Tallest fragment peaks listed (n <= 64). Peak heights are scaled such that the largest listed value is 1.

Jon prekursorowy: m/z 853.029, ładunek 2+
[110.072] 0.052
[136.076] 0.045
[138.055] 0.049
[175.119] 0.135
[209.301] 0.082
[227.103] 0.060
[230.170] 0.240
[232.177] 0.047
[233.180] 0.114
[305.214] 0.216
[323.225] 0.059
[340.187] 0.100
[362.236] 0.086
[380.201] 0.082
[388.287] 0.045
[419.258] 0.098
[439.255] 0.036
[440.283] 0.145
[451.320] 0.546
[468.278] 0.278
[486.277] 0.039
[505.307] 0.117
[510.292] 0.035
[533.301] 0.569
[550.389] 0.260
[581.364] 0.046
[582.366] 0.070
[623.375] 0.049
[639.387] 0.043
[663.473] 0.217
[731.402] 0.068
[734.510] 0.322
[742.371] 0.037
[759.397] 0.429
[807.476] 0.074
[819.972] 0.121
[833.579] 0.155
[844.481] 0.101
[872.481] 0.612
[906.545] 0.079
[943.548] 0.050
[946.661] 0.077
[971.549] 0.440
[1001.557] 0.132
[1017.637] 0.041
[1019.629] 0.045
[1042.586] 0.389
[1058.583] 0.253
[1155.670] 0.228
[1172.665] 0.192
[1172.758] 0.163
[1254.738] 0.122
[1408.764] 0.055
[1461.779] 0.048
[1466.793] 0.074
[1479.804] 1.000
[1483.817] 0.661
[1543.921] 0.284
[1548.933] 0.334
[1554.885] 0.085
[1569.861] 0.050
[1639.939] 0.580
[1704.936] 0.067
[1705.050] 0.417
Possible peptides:
1) (+304.21)-GGNPELVALVK(+304.21) (prob. 0.99)
Calculated monoisotopic mass: 1704.0431 Da; Bond coverage: 9 of 10; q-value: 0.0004; From protein: Geranylgeranyl pyrophosphate synthase (GGPS1, O95749); Organism: Homo sapiens; Order not shown by the fragments: P4-E5
Fragment matches: 872.48 (b6) | 533.30 (b3) | 451.32 (y1) | 971.55 (b7) | 759.40 (b5) | 1705.05 (parent) | 1042.59 (b8) | 734.51 (y4) | 550.39 (y2) | 1155.67 (b9) | 663.47 (y3) | 305.21 (tag ion) | 1172.76 (y8) | 833.58 (y5) | 1254.74 (b10) | 505.31 (a3) | 844.48 (a6) | 340.19 (internal-PEL) | 419.26 (b2) | 362.24 (b1) | 946.66 (y6) | 731.40 (a5) | 227.10 (internal-PE) | 943.55 (a7) | 623.38 (internal-PELVAL) | 742.37 (b5-NH3) | 439.26 (internal-PELV) | 510.29 (internal-PELVA)

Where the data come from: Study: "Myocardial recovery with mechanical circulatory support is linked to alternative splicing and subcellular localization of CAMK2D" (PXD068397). The sample under study is from Homo sapiens. Digestion: trypsin. Recorded on Q Exactive HF-X. Fragment m/z values are singly charged equivalents where a charge could be assigned, and as recorded otherwise.